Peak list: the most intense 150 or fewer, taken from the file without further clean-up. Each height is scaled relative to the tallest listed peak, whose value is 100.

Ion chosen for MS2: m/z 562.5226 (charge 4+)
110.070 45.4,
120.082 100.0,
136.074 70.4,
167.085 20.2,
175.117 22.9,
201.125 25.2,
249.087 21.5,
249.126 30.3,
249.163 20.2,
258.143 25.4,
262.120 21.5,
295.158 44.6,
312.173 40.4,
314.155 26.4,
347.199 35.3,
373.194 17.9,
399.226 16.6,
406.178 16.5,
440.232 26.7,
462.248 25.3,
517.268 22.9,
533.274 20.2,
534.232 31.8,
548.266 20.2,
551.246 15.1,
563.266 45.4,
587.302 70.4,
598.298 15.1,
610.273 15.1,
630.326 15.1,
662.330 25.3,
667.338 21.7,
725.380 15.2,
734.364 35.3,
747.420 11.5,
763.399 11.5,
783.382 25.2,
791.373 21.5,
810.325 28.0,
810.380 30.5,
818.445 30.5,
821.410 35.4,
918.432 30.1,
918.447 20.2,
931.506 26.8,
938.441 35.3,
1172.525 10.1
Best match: FEDRFDKYLDPSFFQHR - 0.99
Elemental formula: C105H143N27O29; Theoretical neutral mass: 2246.0545 Da; Bonds covered: 8 of 16; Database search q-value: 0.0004; Observed mass: 2246.061 Da
What each peak is:
175.117 y1 +R
312.173 y2 +H
440.232 y3 +Q
587.302 y4 +F
734.364 y5 +F
918.447 y7 +PS
810.325 b6
551.246 b8++ +KY
110.070 imm H
120.082 imm F
136.074 imm Y

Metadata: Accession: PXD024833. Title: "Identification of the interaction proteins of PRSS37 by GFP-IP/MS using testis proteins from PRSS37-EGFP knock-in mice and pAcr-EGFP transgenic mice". The sample was obtained from Mus musculus. Sample details: material: testis; genotype: pAcr-EGFP transgenic; extract: anti-GFP immunoprecipitation. The proteins had been digested by trypsin. Measurements were performed with TripleTOF 5600 as the instrument.